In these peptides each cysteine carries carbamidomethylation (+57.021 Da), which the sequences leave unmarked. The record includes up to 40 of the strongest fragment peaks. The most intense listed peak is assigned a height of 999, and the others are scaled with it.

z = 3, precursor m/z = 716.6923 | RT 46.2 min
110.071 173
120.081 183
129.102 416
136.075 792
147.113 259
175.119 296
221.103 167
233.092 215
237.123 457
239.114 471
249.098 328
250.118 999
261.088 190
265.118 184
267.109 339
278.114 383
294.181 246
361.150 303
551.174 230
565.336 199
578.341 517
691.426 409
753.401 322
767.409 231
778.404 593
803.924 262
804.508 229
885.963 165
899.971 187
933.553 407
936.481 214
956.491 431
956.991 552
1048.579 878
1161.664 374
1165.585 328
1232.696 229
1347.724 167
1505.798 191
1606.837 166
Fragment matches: 175.12 is y1, 578.34 is y4, 691.43 is y5, 804.51 is y6, 933.55 is y7, 1048.58 is y8, 1161.66 is y9, 1232.70 is y10, 1347.72 is y11, 1505.80 is y13, 753.40 is y13++, 1606.84 is y14, 803.92 is y14++, 278.11 is b2, 261.09 is b2-NH3, 361.15 is b3-H2O, 250.12 is a2, 237.12 is internal YT-CO, 265.12 is internal YT, 120.08 is immonium F, 136.08 is immonium Y
Leading candidate: NYTYTGTDAIDEIIFQKR - 50%; NYTYTGTDAIDEILFQKR - 50%
The sequence fits with Ile and with Leu.
Observed mass: 2147.055 Da

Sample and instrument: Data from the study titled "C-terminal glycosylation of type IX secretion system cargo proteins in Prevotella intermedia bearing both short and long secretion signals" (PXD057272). Sampled organism(s): Prevotella intermedia ATCC 25611 = DSM 20706. Experimental condition: strain: ATCC 25611; medium: brain-heart infusion and tryptic soy broth with hemin, vitamin K and cysteine; time: 24 h growth. The proteins underwent trypsin digestion. MS used: Orbitrap Fusion Lumos.